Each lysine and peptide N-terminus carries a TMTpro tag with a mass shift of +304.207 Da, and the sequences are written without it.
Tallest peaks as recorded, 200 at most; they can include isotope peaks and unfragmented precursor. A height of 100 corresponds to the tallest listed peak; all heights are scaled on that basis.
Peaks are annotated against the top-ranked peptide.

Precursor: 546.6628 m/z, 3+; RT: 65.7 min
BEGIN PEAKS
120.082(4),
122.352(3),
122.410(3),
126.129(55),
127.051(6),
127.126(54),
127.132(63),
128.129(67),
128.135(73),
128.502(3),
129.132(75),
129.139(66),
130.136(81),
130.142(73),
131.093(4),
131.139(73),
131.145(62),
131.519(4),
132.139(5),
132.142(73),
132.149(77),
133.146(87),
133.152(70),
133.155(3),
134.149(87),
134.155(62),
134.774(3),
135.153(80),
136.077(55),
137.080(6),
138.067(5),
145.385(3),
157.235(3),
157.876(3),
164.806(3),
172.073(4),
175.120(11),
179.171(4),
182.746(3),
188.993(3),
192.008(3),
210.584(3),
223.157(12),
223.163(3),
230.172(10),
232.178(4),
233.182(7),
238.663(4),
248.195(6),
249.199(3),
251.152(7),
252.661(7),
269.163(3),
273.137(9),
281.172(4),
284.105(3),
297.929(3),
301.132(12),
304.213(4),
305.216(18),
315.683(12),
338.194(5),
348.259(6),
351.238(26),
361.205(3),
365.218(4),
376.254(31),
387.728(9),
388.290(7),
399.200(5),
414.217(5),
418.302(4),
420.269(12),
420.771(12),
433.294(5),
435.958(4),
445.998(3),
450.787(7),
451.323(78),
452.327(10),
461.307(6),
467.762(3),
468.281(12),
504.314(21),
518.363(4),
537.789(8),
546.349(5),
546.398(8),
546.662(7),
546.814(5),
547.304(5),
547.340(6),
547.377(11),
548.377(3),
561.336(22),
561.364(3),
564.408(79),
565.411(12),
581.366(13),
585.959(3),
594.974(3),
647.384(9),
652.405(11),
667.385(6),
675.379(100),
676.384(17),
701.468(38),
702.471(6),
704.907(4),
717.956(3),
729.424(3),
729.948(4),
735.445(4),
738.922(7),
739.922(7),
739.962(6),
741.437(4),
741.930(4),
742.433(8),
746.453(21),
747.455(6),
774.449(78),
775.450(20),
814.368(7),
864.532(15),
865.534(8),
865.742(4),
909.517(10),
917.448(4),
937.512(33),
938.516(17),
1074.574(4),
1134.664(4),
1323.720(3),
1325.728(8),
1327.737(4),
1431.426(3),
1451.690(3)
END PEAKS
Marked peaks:
reporter ion	126.129
reporter ion	127.126
reporter ion	127.132
reporter ion	128.129
reporter ion	128.135
reporter ion	129.132
reporter ion	129.139
reporter ion	130.136
reporter ion	130.142
reporter ion	131.139
reporter ion	131.145
reporter ion	132.139
reporter ion	132.142
reporter ion	132.149
reporter ion	133.146
reporter ion	133.152
reporter ion	133.155
reporter ion	134.149
reporter ion	134.155
reporter ion	135.153
imm. Y	136.077
imm. Y isotope	137.080
GN internal	172.073
HL-CO internal	223.157
HL internal	251.152
YH-CO internal	273.137
YH internal	301.132
intact tag	305.216
a1	348.259
y3 2+	351.238
b1	376.254
QGNV internal	399.200
YHL internal	414.217
y1	451.323
y1 isotope	452.327
b2	504.314
b7 2+	537.789
y2-H2O	546.398
precursor 3+	546.662
b3	561.336
y2	564.408
y2 isotope	565.411
a4	647.384
b4	675.379
b4 isotope	676.384
y3	701.468
y3 isotope	702.471
a5	746.453
a5 isotope	747.455
b5	774.449
b5 isotope	775.450
y4	864.532
y4 isotope	865.534
a6	909.517
b6	937.512
b6 isotope	938.516
b7	1074.574
y7	1134.664
Possible identities:
- AQGNVYHLK (99%)
Chemical formula: C62[13C]14H122N16[15N]4O19
Calculated monoisotopic mass: 1636.9546 Da
Explained intensity: 84%
Bonds covered: 8 of 8
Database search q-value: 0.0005
Organism: Mus musculus
Order not shown by the fragments: none

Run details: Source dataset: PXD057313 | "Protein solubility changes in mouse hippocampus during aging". Organism: Mus musculus. Experimental condition: run type: fraction series; material: hippocampus; fraction: 6. Proteins were digested with trypsin. The mass spectrometer used was Orbitrap Exploris 480, with HCD as the fragmentation method.